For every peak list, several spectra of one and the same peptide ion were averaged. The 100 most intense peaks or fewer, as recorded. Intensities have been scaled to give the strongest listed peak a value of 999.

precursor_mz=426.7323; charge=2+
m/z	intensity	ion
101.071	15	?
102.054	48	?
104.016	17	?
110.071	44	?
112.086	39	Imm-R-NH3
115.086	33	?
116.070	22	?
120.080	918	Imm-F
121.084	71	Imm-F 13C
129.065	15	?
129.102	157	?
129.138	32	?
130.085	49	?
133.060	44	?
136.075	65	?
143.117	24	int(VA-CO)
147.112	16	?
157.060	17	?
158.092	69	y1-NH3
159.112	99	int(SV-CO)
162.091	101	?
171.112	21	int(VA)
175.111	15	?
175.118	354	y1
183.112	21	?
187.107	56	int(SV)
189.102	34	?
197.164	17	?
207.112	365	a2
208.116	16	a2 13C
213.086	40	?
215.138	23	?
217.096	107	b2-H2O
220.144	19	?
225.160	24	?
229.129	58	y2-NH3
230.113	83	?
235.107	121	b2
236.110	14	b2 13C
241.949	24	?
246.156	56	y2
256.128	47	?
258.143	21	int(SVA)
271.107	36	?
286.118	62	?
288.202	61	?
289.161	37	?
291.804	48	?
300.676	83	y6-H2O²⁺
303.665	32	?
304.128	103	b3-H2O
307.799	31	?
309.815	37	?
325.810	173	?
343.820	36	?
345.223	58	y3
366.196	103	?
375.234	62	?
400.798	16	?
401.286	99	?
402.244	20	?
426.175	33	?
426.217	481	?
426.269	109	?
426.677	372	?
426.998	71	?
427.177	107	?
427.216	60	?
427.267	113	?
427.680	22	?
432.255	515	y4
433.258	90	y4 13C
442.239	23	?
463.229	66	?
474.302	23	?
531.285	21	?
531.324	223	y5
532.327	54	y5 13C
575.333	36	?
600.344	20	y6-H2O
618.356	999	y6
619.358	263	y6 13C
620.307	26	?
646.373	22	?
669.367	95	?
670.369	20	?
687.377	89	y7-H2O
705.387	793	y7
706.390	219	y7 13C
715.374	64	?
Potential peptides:
1) FSSVSVAR - very high
Explained intensity: 62%
Taxon: Homo sapiens
Residues the ladder does not order: none

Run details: Material from Homo sapiens was analysed. The method of fragmentation was HCD.